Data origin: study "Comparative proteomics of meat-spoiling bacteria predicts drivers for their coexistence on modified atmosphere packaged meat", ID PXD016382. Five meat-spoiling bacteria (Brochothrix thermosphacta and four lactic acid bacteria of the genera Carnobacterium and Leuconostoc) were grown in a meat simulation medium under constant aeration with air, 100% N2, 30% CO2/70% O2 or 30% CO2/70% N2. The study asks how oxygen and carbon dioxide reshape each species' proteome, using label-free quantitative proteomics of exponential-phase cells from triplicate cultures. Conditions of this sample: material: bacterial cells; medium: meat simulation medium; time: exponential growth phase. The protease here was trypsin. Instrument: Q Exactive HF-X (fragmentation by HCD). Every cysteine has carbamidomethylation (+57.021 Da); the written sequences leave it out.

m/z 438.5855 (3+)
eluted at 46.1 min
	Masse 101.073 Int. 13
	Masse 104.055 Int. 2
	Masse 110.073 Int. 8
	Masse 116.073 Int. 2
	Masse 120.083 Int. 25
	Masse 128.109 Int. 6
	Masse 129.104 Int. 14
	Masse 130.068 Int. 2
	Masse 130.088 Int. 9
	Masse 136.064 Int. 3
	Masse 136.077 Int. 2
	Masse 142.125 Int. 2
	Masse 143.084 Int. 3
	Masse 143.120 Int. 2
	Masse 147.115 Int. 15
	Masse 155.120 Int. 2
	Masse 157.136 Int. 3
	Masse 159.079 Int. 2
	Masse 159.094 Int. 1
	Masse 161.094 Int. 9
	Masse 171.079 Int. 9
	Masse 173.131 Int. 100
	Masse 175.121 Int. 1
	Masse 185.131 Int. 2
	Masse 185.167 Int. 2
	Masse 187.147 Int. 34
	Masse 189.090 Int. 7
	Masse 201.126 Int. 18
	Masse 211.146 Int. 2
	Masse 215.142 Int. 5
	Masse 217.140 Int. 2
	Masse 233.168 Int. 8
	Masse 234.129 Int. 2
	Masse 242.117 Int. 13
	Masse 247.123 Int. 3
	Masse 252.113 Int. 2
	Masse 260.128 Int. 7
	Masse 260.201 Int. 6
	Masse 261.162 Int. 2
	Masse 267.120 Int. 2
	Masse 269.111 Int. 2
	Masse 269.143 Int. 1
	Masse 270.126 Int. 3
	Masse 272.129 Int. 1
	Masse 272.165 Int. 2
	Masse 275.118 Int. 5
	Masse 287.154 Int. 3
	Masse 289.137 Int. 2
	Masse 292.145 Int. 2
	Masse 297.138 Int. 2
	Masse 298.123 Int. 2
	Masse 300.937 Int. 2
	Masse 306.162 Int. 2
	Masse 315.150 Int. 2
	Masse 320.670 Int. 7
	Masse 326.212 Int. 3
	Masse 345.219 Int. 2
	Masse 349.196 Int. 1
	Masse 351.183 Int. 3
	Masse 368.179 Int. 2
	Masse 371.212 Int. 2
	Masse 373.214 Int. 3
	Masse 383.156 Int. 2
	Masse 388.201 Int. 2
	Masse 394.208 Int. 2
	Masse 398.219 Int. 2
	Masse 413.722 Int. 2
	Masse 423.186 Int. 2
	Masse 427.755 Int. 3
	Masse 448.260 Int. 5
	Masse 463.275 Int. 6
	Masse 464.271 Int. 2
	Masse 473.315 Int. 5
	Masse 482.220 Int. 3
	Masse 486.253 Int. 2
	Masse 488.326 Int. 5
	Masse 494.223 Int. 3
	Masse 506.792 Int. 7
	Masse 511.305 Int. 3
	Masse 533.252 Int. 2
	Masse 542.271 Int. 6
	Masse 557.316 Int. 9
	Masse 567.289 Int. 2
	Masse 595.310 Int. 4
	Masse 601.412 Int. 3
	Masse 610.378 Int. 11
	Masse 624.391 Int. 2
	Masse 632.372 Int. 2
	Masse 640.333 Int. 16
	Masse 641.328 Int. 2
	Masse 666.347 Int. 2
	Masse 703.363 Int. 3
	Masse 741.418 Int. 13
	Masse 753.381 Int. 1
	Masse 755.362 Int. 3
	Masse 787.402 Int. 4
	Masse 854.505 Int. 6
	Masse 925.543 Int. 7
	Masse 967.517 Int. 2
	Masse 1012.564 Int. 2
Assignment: TVTSALMHNVLK
Match probability: 0.99
Modified residues: none; Elemental formula: C57H100N16O17S; Precursor error: +13.2 ppm; Protein match: Lipid II isoglutaminyl synthase (glutamine-hydrolyzing) subunit MurT (murT, A0A1D2LSK5); Residues: 61-72; Organism: Brochothrix thermosphacta
Peak annotations:
- 104.06: imm. M
- 110.07: imm. H
- 129.10: y1-H2O
- 130.09: y1-NH3
- 147.12: y1
- 157.14: AL-CO internal
- 159.08: SA internal
- 161.09: TS-CO internal
- 171.08: TS-H2O internal
- 173.13: a2
- 185.13: AL internal
- 189.09: TS internal
- 201.13: b2
- 242.12: TSA-H2O internal
- 252.11: HN internal
- 260.13: TSA internal
- 260.20: y2
- 269.11: MH internal
- 272.17: SAL internal
- 351.18: HNV internal
- 371.21: y6^2
- 373.21: TSAL internal
- 383.16: MHN internal
- 427.76: y7^2
- 463.28: y8^2
- 464.27: HNVL internal
- 473.32: y4
- 506.79: y9^2
- 557.32: y10^2
- 610.38: y5
- 741.42: y6
- 854.51: y7
- 925.54: y8
Likely also present: TIQWFPGHMAK (3+, m/z 439.23): b2 215.14, y3 349.20, y4 486.25, y6 640.33, y7 787.40